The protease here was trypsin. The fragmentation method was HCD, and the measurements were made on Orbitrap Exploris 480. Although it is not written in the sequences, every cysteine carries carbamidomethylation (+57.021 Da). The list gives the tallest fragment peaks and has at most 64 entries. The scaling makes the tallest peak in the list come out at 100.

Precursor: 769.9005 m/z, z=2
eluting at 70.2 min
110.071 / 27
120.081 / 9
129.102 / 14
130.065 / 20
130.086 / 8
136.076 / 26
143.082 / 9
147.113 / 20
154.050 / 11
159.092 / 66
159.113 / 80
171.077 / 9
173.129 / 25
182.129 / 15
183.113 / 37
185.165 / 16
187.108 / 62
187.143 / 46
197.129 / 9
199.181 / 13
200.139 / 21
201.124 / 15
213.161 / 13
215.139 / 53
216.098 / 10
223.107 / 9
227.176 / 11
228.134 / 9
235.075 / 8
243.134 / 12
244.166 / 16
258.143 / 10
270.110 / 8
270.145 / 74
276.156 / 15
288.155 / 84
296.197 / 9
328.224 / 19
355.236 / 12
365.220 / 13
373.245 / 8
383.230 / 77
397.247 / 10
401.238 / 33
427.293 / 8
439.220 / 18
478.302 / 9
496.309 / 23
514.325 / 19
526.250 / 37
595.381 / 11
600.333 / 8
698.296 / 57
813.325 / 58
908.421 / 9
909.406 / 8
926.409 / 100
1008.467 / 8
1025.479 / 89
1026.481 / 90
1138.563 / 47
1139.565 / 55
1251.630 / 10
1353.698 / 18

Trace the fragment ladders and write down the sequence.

The neutral mass is 1537.786 Da for the 2+ precursor at m/z 769.9005.

For the y series, read from the C-terminus and start from water plus a proton (19.018):
y1 147.113: +128.095 = K
y2 276.156: +129.043 = E
y3 439.220: +163.064 = Y
y4 526.250: +87.030 = S
y6 698.296: +172.046 = a gap (could be D + G, in either order)
y7 813.325: +115.029 = D
y8 926.409: +113.084 = L/I
y9 1025.479: +99.070 = V
y10 1138.563: +113.084 = L/I
From the last y ion to the whole peptide (MH+): 400.23 = an unassigned stretch

b ions read from the N-terminal end; the starting point is a proton (1.007):
b2 187.108: +186.101 = a gap (could be S + V, in either order)
b3 288.155: +101.047 = T
b4 401.238: +113.083 = L/I
b5 514.325: +113.087 = L/I

The steps fix [186.101 Da]TLLVLD[172.046 Da]SYEK, where a mass stands for residues that they leave open. Mass does not tell L from I, so L stands for either.

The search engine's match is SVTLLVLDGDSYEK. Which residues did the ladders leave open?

The gap of 186.101 is SV, calculated 186.100.
The gap of 172.046 is GD, calculated 172.048.
Whole peptide: calculated 1537.788 Da, measured 1537.786.

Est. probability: 0.99
Matched peaks: 129.102: y_1-H2O, 130.086: y_1-NH3, 136.076: imm. Y, 147.113: y_1, 159.113: a_2, 173.129: internal VT-CO, 183.113: internal VT-H2O, 185.165: internal LV-CO, 187.108: b_2, 187.143: internal TL-CO, 197.129: internal TL-H2O, 199.181: internal LL-CO, 201.124: internal VT, 213.161: internal LV, 215.139: internal TL, 227.176: internal LL, 258.143: y_2-H2O, 270.145: b_3-H2O, 276.156: y_2, 288.155: b_3, 328.224: internal TLL, 373.245: a_4, 383.230: b_4-H2O, 401.238: b_4, 427.293: internal VTLL, 439.220: y_3, 496.309: b_5-H2O, 514.325: b_5, 526.250: y_4, 595.381: b_6-H2O, 698.296: y_6, 813.325: y_7, 926.409: y_8, 1025.479: y_9, 1026.481: y_9 isotope, 1138.563: y_10, 1139.565: y_10 isotope